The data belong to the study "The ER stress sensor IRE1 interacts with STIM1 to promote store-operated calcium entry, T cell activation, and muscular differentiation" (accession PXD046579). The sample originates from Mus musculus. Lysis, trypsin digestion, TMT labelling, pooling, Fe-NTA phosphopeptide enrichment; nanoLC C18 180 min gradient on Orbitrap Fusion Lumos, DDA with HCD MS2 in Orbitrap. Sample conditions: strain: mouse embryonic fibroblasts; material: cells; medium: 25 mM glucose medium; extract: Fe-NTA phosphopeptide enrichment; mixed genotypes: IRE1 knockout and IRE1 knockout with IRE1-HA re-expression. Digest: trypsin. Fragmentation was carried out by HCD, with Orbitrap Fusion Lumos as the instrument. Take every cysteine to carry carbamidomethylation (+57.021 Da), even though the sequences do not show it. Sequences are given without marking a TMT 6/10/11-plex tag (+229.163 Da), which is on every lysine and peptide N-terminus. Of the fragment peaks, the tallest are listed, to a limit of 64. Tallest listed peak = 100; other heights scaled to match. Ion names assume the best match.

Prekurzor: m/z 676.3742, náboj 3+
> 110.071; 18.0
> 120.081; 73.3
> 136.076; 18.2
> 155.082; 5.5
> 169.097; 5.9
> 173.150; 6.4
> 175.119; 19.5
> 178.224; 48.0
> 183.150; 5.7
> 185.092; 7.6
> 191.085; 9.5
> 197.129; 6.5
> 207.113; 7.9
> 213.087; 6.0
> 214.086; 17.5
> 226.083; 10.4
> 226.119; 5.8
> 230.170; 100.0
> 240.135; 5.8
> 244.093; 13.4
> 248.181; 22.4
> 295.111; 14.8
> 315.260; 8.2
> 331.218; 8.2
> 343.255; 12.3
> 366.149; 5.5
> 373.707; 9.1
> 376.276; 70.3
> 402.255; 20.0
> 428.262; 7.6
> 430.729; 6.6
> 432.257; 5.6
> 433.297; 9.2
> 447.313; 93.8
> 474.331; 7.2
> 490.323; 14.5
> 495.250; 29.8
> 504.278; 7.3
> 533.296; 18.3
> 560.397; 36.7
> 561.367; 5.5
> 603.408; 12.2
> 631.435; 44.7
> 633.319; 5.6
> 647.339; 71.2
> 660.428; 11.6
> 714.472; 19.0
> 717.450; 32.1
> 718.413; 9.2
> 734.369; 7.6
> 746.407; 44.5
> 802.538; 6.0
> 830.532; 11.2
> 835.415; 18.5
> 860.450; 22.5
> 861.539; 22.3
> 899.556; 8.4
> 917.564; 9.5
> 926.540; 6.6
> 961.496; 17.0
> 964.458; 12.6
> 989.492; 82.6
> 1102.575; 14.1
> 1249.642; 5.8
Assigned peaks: 376.276: y1, 447.313: y2, 560.397: y3, 631.435: y4, 331.218: b1, 402.255: b2, 533.296: b3, 647.339: b4, 746.407: b5, 860.450: b6, 989.492: b7, 1102.575: b8, 1249.642: b9, 714.472: y5-64, 861.539: y6-64, 718.413: a5, 961.496: a7, 226.083: internal-NE-18, 244.093: internal-NE, 295.111: internal-FM[Oxidation], 366.149: internal-FM[Oxidation]A, 120.081: imm. F, 230.170: intact tag
Suggested sequence: TAMNVNEIFM[Oxidation]AIAK
Confidence: high, 99%
Also possible: none found
Molecular formula: C84[13C]8H153N19[15N]2O25S2 | Precursor error: +0.5 ppm | Bond coverage: 13 of 13 | Protein: Ras-related protein Rab-5C (Rab5c, P35278) | Protein's organism: Mus musculus | Observed mass: 2026.101 Da